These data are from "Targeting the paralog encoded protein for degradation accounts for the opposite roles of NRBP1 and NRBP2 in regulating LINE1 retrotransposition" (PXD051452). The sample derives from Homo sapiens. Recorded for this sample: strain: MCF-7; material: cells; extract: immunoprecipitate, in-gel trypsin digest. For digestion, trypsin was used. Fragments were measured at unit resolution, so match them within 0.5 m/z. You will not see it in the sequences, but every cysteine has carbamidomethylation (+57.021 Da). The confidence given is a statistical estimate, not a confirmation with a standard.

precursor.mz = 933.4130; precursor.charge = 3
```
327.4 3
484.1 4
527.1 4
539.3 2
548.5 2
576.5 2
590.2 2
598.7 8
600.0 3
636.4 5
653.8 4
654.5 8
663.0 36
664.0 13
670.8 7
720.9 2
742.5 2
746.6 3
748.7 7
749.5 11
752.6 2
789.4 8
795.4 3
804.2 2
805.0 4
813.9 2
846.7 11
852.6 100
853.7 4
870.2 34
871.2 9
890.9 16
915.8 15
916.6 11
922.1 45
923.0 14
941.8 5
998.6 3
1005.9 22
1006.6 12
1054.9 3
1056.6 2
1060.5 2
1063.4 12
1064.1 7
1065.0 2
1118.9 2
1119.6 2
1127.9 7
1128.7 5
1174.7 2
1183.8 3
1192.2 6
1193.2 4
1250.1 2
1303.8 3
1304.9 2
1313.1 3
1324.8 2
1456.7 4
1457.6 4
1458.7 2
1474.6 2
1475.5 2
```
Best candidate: EDGNEEDKE[Methyl]NQGDETQGQQPPQRR (0.80) / EDGNEEDK[Methyl]ENQGDETQGQQPPQRR (0.05) / something unlisted (0.15)
Source protein: Y-box-binding protein 1 (YBX1, P67809)
Location: 257-280
Taxon: Homo sapiens
Measured neutral mass: 2797.217 Da
Peak labels for the first candidate:
m/z 327.4: y5++
m/z 598.7: y10++
m/z 636.4: y5-NH3
m/z 663.0: y11++
m/z 789.4: b7 or y20-H2O+++
m/z 870.2: y15++
m/z 1005.9: y17++
m/z 1060.5: b9
m/z 1063.4: y18++
m/z 1192.2: y20++
m/z 1324.8: y11
m/z 1474.6: b13
m/z 1475.5: b13 M+1